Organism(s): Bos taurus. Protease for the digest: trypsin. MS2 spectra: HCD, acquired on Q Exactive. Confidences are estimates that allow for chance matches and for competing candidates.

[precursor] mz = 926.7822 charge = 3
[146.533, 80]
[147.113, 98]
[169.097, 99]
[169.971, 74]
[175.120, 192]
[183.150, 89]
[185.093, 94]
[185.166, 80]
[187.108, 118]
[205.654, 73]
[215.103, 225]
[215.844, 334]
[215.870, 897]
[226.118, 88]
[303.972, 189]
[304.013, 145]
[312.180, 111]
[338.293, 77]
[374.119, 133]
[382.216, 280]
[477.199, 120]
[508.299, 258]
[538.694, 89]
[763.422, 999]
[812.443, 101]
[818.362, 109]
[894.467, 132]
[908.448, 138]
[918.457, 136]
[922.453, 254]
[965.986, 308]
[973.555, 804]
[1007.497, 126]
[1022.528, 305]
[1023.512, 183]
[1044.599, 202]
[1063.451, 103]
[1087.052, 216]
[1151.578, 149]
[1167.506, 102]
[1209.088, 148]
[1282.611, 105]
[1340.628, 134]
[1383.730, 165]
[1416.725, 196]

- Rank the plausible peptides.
  #1 VDFDEELSGAAVEGGEEAPIPSAPVHR (secure)

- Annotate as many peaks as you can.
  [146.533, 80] unassigned
[147.113, 98] unassigned
[169.097, 99] internal AP
[169.971, 74] unassigned
[175.120, 192] y1+
[183.150, 89] unassigned
[185.093, 94] internal PS
[185.166, 80] unassigned
[187.108, 118] a2+
[205.654, 73] unassigned
[215.103, 225] b2+
[215.844, 334] unassigned
[215.870, 897] unassigned
[226.118, 88] unassigned
[303.972, 189] unassigned
[304.013, 145] unassigned
[312.180, 111] y2+
[338.293, 77] unassigned
[374.119, 133] internal DEE
[382.216, 280] y7++
[477.199, 120] b4+
[508.299, 258] y4+
[538.694, 89] unassigned
[763.422, 999] y7+
[812.443, 101] unassigned
[818.362, 109] unassigned
[894.467, 132] unassigned
[908.448, 138] unassigned
[918.457, 136] unassigned
[922.453, 254] unassigned
[965.986, 308] y20++
[973.555, 804] y9+
[1007.497, 126] unassigned
[1022.528, 305] y21++
[1023.512, 183] unassigned
[1044.599, 202] y10+
[1063.451, 103] b10+
[1087.052, 216] y22++
[1151.578, 149] y23++
[1167.506, 102] unassigned
[1209.088, 148] y24++
[1282.611, 105] y25++
[1340.628, 134] unassigned
[1383.730, 165] unassigned
[1416.725, 196] y14+

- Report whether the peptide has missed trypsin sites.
  No missed sites.

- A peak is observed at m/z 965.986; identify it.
  The peak at m/z 965.986 is the ion y20++, which here means the last 20 residues (SGAAVEGGEEAPIPSAPVHR), charge 2+.

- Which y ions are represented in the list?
  y1, y2, y4, y7, y9, y10, y14, y20, y21, y22, y23, y24 and y25.